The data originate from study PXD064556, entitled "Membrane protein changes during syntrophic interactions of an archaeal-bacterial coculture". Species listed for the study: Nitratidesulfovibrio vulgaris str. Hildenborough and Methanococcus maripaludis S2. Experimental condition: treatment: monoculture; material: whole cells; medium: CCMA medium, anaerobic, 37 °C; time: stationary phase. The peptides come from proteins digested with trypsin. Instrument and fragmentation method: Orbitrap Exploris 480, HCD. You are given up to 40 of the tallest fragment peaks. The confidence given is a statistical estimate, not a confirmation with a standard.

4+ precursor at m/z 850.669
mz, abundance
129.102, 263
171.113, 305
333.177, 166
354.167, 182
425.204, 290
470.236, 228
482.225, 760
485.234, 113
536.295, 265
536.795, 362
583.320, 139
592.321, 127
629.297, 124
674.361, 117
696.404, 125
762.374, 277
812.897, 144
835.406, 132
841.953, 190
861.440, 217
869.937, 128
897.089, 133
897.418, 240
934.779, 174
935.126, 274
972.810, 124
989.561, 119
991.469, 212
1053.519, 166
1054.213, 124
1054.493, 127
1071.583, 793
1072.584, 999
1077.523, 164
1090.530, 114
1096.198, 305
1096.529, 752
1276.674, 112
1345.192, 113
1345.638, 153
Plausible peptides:
  IGAENLIGEHGDLVDEIDENNYGHVIIHGEK, 90%
Mods: none; Monoisotopic mass: 3398.6379 Da; Intensity explained: 36%; Species: Methanococcus maripaludis; Residues whose order the peaks leave open: E4-N5, G8-V14, D15-I17, D18-Y22, G23-V25, G29-K31
Assignments: y1-H2O (129.102) | b2 (171.113) | y3 (333.177) | y4 (470.236) | b5 (485.234) | y5 (583.320) | y6 (696.404) | y14++ (812.897) | y24+++ (897.089) | y24+++ M+1 (897.418) | y25+++ (934.779) | y9 (989.561) | y17++ (991.469) | y28+++ (1053.519) | y30+++ (1096.198) | y30+++ M+1 (1096.529)